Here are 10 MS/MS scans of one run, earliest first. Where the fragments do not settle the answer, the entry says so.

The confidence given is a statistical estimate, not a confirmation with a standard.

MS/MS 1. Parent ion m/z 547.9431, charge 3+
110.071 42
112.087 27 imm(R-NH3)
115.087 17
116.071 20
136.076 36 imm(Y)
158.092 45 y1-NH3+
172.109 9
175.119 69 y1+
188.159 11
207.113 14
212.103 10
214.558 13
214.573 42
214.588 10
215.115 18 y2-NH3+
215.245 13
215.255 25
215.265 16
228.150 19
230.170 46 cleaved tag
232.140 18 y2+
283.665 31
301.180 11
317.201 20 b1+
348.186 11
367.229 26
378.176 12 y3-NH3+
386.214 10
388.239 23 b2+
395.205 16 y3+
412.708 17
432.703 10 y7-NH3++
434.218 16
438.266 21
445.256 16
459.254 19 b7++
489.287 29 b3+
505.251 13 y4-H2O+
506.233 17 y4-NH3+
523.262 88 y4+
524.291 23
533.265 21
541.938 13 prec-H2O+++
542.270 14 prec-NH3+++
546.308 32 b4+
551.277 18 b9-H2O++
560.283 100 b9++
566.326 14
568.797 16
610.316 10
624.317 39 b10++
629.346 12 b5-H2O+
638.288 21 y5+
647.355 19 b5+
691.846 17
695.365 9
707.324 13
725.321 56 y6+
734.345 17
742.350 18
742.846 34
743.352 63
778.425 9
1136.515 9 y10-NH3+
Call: (tmt)-SATGTNRSDQYGR
Confidence: 99%
Formula: C63[13C]4H109N22[15N]O25
Calculated monoisotopic mass: 1640.8070 Da
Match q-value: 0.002
Specificity: one end was not made by the enzyme

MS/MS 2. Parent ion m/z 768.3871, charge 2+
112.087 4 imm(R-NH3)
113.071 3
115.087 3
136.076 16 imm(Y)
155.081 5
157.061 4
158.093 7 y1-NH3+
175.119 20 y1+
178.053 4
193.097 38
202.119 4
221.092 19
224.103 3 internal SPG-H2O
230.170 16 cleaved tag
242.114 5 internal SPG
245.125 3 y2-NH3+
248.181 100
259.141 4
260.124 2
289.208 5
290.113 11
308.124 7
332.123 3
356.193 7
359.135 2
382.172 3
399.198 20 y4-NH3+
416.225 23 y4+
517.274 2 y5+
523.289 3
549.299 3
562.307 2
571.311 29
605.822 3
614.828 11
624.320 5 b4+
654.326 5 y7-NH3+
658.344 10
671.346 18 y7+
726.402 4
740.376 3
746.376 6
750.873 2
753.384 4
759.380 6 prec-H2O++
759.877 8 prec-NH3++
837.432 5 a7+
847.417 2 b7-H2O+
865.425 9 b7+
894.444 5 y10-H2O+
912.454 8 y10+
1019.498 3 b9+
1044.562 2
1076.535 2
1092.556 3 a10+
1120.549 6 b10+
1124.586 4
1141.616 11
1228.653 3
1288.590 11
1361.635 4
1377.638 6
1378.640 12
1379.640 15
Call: (tmt)-GYSSPGSPGTPGSR
Confidence: 80%

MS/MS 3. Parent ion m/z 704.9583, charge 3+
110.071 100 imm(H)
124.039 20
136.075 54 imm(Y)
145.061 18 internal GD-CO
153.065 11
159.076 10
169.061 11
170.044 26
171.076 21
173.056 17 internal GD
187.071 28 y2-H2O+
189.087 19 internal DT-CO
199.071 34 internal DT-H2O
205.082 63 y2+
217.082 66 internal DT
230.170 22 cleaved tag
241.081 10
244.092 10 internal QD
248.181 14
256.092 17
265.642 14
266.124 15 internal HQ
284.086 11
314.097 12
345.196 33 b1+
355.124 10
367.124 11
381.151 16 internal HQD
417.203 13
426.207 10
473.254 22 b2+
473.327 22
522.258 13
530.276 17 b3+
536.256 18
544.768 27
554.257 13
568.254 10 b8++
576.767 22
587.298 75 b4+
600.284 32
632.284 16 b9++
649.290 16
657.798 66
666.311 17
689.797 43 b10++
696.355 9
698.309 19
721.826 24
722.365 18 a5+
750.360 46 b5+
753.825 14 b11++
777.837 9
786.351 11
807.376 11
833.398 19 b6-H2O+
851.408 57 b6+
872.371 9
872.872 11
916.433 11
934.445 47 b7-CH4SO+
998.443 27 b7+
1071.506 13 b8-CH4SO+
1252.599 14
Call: (tmt)-DQGGYTM(ox)HQDQEGDTDA
Confidence: 99%
Formula: C81[13C]4H126N23[15N]O37S
Calculated monoisotopic mass: 2111.8541 Da
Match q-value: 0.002
Specificity: one end was not made by the enzyme

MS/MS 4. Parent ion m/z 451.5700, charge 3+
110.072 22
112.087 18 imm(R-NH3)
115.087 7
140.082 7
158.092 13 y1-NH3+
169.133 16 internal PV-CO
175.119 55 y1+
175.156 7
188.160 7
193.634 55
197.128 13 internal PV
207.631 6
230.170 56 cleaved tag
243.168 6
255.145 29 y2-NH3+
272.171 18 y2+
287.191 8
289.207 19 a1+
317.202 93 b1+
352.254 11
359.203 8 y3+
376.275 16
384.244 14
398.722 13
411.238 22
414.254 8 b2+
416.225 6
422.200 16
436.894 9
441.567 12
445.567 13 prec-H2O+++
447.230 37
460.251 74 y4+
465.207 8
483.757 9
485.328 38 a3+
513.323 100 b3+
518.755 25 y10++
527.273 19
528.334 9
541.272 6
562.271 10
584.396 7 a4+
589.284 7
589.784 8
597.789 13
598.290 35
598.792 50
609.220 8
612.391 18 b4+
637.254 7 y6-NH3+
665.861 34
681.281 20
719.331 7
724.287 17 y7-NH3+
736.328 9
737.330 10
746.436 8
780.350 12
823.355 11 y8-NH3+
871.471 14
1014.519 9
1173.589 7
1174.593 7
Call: (tmt)-SPVVSGDTSPR plus a sodium ion in place of a proton (+21.982 Da), site not determined
Confidence: 90%

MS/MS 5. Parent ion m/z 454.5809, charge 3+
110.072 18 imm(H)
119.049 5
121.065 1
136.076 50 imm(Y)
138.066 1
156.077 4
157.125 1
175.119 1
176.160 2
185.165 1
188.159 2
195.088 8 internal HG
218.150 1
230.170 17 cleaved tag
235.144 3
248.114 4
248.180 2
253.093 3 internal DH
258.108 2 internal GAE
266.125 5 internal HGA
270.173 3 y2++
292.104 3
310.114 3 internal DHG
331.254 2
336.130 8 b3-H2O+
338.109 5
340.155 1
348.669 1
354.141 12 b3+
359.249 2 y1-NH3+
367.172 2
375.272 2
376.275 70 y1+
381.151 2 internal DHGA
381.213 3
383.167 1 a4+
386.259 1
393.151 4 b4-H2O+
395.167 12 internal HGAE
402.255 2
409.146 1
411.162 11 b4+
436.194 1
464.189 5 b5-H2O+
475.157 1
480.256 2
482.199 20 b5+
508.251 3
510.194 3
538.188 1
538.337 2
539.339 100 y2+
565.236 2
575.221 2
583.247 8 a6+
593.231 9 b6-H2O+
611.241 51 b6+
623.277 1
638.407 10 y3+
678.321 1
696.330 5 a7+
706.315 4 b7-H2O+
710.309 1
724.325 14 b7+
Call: TDHGAEIVYK(tmt)
Confidence: 99%
Formula: C58[13C]4H97N14[15N]O19
Calculated monoisotopic mass: 1360.7190 Da
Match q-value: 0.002

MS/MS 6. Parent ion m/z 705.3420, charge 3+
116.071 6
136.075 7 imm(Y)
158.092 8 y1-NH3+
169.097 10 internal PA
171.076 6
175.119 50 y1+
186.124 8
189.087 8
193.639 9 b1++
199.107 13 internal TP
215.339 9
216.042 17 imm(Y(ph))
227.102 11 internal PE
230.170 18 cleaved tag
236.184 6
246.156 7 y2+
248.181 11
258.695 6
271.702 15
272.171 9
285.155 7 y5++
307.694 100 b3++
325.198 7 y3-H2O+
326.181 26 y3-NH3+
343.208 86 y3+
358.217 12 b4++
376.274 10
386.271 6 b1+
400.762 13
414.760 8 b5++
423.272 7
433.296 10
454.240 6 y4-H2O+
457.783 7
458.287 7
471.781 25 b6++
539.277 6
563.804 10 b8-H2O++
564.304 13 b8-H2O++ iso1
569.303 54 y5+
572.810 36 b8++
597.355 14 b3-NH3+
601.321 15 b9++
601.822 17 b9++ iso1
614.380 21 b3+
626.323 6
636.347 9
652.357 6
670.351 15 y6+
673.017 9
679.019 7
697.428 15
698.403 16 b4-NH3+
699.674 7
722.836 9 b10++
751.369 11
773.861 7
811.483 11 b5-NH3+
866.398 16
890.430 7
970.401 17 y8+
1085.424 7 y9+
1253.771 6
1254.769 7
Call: (tmt)-RIDTLNSDGY(ph)TPEPAR
Confidence: 99%
Formula: C84[13C]4H142N24[15N]O33P
Calculated monoisotopic mass: 2113.0044 Da

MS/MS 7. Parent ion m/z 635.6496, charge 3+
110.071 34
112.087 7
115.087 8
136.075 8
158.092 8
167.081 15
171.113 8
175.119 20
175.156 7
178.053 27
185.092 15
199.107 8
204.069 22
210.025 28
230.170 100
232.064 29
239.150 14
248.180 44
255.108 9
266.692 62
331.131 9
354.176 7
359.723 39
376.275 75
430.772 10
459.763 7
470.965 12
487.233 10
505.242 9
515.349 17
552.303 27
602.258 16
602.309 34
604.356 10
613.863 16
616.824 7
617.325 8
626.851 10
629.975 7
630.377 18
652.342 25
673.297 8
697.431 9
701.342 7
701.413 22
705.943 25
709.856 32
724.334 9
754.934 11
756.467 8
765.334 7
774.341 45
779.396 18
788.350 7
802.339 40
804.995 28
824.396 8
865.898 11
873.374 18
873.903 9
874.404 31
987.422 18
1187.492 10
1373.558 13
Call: no peptide assigned

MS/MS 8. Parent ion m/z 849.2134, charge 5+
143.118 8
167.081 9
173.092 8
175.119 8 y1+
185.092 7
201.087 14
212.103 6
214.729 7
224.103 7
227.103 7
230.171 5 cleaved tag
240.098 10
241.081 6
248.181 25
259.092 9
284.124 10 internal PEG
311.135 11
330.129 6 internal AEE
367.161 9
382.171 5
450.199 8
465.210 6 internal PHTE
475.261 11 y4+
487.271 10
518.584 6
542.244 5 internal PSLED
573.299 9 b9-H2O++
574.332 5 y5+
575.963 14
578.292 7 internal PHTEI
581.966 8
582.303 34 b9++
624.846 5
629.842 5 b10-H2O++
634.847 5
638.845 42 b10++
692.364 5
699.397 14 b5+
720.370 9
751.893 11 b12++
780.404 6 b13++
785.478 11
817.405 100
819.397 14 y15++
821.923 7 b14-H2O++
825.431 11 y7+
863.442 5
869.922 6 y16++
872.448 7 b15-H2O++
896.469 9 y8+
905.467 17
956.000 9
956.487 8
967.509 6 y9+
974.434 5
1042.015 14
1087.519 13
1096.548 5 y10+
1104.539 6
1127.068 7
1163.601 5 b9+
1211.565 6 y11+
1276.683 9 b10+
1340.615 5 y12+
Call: (tmt)-QAAAQPHTEIPEGTTAEEAGIGDTPSLEDEAAGH(cam)VTQAR
Confidence: 40%

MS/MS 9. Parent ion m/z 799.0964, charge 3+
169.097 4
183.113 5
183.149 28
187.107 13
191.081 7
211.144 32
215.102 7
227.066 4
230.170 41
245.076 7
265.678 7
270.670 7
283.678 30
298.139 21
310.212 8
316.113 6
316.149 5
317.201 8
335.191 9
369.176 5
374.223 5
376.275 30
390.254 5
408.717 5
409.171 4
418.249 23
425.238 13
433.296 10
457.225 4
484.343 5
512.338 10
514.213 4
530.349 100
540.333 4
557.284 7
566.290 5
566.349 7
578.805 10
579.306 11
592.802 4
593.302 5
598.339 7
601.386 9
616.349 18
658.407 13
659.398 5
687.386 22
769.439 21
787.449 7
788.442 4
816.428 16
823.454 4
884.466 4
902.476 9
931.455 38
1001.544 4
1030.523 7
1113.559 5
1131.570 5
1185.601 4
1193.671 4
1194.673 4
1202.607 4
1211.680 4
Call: no confident match

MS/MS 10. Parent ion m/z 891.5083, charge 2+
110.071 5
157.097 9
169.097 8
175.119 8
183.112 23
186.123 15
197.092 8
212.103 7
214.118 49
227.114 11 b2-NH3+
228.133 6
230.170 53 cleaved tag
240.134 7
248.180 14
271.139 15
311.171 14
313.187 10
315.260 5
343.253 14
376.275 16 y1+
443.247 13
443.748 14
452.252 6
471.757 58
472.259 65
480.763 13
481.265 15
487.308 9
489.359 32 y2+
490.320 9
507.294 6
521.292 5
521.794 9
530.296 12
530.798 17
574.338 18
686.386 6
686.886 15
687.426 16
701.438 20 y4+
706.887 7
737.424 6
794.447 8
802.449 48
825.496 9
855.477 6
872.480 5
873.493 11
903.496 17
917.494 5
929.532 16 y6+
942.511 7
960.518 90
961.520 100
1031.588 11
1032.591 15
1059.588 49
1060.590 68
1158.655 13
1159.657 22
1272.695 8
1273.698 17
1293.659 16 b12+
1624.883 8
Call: SRLQTAPVPMPDLK(tmt)
Confidence: 60%

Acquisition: In terms of species, the sample is from Homo sapiens. The proteins had been digested by trypsin.